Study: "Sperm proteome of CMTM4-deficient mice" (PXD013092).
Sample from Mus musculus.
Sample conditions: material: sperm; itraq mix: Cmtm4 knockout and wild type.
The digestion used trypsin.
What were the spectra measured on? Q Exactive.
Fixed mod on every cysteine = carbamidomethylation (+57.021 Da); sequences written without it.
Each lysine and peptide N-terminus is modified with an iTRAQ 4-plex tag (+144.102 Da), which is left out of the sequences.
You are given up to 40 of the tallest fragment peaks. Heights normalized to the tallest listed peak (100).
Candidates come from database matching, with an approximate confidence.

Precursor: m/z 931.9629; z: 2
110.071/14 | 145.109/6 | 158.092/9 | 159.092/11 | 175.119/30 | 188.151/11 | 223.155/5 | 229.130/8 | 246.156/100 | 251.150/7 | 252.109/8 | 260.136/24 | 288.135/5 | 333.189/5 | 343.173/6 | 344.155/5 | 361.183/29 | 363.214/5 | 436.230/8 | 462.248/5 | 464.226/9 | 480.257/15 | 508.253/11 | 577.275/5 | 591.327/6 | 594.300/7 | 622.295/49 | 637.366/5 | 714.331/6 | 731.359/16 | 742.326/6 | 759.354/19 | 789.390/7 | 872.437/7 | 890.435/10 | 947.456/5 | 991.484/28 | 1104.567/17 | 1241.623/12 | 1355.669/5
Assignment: DTFNHLTTWLEDAR (confidence 99%)
Mods: only the fixed ones
Monoisotopic mass: 1861.9081 Da
Mass error: +1.7 ppm
Cleavages seen: 10 of 13
Protein match: Ras-related protein Rab-2A (Rab2a, P53994)
Position in protein: 92-105
Annotated peaks:
110.071/14 = Imm-H | 145.109/6 = tag ion | 158.092/9 = y1-NH3 | 159.092/11 = Imm-W | 175.119/30 = y1 | 188.151/11 = ? | 223.155/5 = int. HL-CO | 229.130/8 = y2-NH3 | 246.156/100 = y2 | 251.150/7 = int. HL | 252.109/8 = int. NH | 260.136/24 = b1 | 288.135/5 = int. TW | 333.189/5 = a2 | 343.173/6 = b2-H2O | 344.155/5 = y3-NH3 | 361.183/29 = b2 | 363.214/5 = ? | 436.230/8 = ? | 462.248/5 = ? | 464.226/9 = ? | 480.257/15 = a3 | 508.253/11 = b3 | 577.275/5 = ? | 591.327/6 = ? | 594.300/7 = a4 | 622.295/49 = b4 | 637.366/5 = ? | 714.331/6 = ? | 731.359/16 = a5 | 742.326/6 = b5-NH3 | 759.354/19 = b5 | 789.390/7 = y6 | 872.437/7 = b6 | 890.435/10 = y7 | 947.456/5 = ? | 991.484/28 = y8 | 1104.567/17 = y9 | 1241.623/12 = y10 | 1355.669/5 = y11